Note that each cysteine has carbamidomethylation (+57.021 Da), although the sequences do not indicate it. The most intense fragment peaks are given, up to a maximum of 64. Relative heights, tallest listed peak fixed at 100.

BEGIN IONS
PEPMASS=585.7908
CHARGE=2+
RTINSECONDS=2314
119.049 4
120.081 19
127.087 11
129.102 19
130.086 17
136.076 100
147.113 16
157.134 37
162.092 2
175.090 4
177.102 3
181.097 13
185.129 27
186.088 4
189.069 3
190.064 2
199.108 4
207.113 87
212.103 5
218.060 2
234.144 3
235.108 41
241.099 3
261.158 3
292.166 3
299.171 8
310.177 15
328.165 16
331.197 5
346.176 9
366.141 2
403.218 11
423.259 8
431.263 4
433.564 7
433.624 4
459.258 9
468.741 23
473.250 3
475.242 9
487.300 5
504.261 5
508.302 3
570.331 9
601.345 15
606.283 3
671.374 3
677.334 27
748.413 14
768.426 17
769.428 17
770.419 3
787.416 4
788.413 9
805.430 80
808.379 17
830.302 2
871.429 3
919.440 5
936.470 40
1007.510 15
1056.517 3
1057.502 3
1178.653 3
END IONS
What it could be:
  YAMGFNRPSK (prob. 0.99)
Formula: C52H79N15O14S
Monoisotopic mass: 1169.5652 Da
Mass error: +1.6 ppm
Bond coverage: 9 of 9
Precursor neutral mass: 1169.567 Da
Order not shown by the fragments: none
Assigned peaks:
mz,ion
120.081,F immonium
129.102,y(1)-H2O
130.086,y(1)-NH3
136.076,Y immonium
147.113,y(1)
189.069,int MG
207.113,a(2)
234.144,y(2)
235.108,b(2)
292.166,y(5)-H2O²⁺
331.197,y(3)
366.141,b(3)
403.218,y(7)²⁺
468.741,y(8)²⁺
475.242,int GFNR
487.300,y(4)
504.261,y(9)²⁺
601.345,y(5)
748.413,y(6)
787.416,y(7)-H2O
788.413,y(7)-NH3
805.430,y(7)
919.440,b(8)-H2O
936.470,y(8)
1007.510,y(9)

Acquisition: The sample under study is from Homo sapiens. The fragmentation method was HCD.